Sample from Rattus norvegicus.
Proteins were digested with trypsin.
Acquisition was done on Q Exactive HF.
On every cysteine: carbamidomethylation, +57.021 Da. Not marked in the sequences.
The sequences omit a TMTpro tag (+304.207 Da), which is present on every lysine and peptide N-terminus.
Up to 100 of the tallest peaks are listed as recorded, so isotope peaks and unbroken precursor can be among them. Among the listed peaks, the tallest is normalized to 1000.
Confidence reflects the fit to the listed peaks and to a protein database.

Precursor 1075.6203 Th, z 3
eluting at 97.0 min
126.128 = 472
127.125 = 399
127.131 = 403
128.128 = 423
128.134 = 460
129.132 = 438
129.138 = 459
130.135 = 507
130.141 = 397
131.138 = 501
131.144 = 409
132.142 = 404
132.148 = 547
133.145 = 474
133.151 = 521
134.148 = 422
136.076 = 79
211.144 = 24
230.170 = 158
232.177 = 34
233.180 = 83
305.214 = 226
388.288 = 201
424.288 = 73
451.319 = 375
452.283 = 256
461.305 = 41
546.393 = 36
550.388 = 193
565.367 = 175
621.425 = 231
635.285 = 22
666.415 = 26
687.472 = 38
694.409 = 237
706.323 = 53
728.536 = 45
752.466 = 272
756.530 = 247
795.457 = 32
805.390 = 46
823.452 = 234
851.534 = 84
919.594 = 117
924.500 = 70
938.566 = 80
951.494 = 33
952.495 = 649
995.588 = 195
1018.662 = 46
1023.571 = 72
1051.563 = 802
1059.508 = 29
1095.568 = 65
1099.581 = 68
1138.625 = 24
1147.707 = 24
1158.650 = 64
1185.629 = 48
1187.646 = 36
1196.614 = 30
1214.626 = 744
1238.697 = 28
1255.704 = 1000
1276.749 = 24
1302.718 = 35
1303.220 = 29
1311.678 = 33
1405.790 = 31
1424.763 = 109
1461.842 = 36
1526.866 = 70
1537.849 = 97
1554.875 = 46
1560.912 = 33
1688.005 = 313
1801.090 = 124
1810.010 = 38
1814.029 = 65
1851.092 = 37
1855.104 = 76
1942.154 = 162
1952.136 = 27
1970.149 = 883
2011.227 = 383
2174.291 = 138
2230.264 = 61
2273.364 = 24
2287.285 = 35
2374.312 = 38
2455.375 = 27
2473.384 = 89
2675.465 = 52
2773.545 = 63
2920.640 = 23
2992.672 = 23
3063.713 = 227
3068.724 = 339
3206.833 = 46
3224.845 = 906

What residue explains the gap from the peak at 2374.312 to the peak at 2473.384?
Between the peaks lies a gap of 99.072, matching valine (V), for which the residue mass is 99.068.

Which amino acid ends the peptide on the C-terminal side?
It is lysine (K).

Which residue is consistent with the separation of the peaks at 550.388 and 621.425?
Between the peaks lies a gap of 71.037, matching alanine (A), for which the residue mass is 71.037.

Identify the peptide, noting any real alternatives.
1) FLEEEVYPLLKPYGSVMAVK: confident

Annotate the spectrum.
451.319,y1
550.388,y2
621.425,y3
752.466,y4
851.534,y5
938.566,y6
995.588,y7
1158.650,y8
1255.704,y9
1688.005,y10
1801.090,y11
2011.227,y13
2174.291,y14
2273.364,y15
452.283,b1
565.367,b2
694.409,b3
823.452,b4
952.495,b5
1051.563,b6
1214.626,b7
1311.678,b8
1424.763,b9
1537.849,b10
1970.149,b11
2230.264,b13
2287.285,b14
2374.312,b15
2473.384,b16
1302.718,b17^2+
2675.465,b18
1196.614,b7-H2O
1952.136,b11-H2O
2455.375,b16-H2O
424.288,a1
666.415,a3
795.457,a4
924.500,a5
1023.571,a6
1942.154,a11
3224.845,p
211.144,PL internal
546.393,LK internal
635.285,PYGSVM internal
756.530,PLLK internal
136.076,immonium Y
305.214,tag ion
126.128,reporter
127.125,reporter
127.131,reporter
128.128,reporter
128.134,reporter
129.132,reporter
129.138,reporter
130.135,reporter
130.141,reporter
131.138,reporter
131.144,reporter
132.142,reporter
132.148,reporter
133.145,reporter
133.151,reporter
134.148,reporter
1303.220,b17^2+ iso1